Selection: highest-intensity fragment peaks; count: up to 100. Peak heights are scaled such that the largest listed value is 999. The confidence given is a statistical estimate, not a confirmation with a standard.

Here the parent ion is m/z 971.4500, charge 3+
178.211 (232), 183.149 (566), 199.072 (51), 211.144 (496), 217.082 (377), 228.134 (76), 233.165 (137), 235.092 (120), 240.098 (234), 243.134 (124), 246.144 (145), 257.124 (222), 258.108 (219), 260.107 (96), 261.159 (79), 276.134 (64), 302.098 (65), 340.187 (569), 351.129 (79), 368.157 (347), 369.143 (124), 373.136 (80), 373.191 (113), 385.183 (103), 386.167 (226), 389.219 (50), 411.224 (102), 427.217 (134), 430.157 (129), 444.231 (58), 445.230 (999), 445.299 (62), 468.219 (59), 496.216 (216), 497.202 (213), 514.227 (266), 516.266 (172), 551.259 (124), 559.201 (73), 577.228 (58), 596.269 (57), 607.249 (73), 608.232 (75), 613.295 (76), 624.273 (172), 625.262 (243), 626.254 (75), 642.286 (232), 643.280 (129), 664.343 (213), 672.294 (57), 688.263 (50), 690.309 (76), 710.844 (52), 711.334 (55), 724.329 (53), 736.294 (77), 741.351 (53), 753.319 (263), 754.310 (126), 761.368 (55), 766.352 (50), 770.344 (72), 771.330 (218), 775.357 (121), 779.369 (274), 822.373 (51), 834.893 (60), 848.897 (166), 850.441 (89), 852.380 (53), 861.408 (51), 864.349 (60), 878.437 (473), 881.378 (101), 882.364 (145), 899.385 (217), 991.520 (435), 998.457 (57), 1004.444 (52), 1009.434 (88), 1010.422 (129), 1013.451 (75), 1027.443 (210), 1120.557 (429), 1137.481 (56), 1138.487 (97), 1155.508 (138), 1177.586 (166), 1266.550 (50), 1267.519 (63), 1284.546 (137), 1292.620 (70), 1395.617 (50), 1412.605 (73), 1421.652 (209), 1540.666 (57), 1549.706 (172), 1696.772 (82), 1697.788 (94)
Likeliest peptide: EQQQQEQQQEQQQEQVQMLAPLES [confident, 99%]
Formula: C118H190N36O48S
Precursor mass error: +1.0 ppm
Backbone bonds with an ion: 14 of 23
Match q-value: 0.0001
Neutral mass: 2911.328 Da
Stretches of unproven order: E1-Q2, Q13-L19, P21-L22, E23-S24
What each peak is: int(PL-28) (183.15), int(PL) (211.14), y2-18 (217.08), int(QV) (228.13), y2 (235.09), b2-18 (240.10), int(LE) (243.13), int(QQ) (257.12), b2 (258.11), int(QM) (260.11), int(PLE) (340.19), b3-18 (368.16), b3-17 (369.14), int(QML) (373.19), int(QQQ) (385.18), b3 (386.17), int(APLE) (411.22), y4-18 (427.22), int(QMLA) (444.23), y4 (445.23), b4-18 (496.22), b4-17 (497.20), b4 (514.23), y5 (516.27), b5-18 (624.27), b5-17 (625.26), b5 (642.29), b6-18 (753.32), b6 (771.33), b7-18 (881.38), b7-17 (882.36), b7 (899.39), b8-18 (1009.43), b8-17 (1010.42), b8 (1027.44), b9-18 (1137.48), b9-17 (1138.49), b9 (1155.51), b10-17 (1267.52), b10 (1284.55), b11 (1412.61), b12 (1540.67)

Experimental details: The sample was sourced from Macaca mulatta. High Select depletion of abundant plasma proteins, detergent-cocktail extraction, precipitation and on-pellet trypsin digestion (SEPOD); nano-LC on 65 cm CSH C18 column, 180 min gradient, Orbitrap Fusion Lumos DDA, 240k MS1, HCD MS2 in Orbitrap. Recorded for this sample: material: depleted plasma; health: cortical injury of primary motor cortex; time: 14 days after injury (before second infusion). Peptides were generated by digestion with trypsin. Which instrument and fragmentation? Orbitrap Fusion Lumos and HCD.